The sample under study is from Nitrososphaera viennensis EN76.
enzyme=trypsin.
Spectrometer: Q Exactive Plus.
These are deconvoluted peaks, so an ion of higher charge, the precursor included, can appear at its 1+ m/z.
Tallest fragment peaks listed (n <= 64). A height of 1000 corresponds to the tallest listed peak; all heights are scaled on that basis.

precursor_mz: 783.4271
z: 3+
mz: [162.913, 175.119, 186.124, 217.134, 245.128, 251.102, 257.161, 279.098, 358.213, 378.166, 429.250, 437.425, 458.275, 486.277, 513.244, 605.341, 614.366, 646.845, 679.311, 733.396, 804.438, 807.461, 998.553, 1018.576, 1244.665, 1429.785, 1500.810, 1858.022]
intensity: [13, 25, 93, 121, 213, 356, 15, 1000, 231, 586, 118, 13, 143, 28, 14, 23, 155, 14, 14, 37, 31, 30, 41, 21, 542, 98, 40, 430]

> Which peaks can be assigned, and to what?
175.119 (y1 +R); 458.275 (y4 +PSV); 605.341 (y5 +F); 733.396 (y6 +Q); 804.438 (y7 +A); 1018.576 (y9 +TL); 1244.665 (y11 +PE); 1429.785 (y13 +GK); 1500.810 (y14 +A); 807.461 (y15(2+) +L); 1858.022 (y17 +PF); 279.098 (b2 +DY); 378.166 (b3 +V); 257.161 (y2-17); 251.102 (a2); 186.124 (GK internal); 217.134 (PF-28 internal); 245.128 (PF internal); 358.213 (IPF internal); 429.250 (PFLA internal); 614.366 (PFLAGK internal)

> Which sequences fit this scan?
DYVIPFLAGKPETLAQFPSVR
P(correct): 99%

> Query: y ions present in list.
y1, y4, y5, y6, y7, y9, y11, y13, y14, y15 and y17.

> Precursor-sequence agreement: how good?
Calc. m/z 783.4265, error +0.8 ppm.

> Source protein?
PUA domain containing protein (NVIE_005300, A0A060HMC6), residues 40 to 60.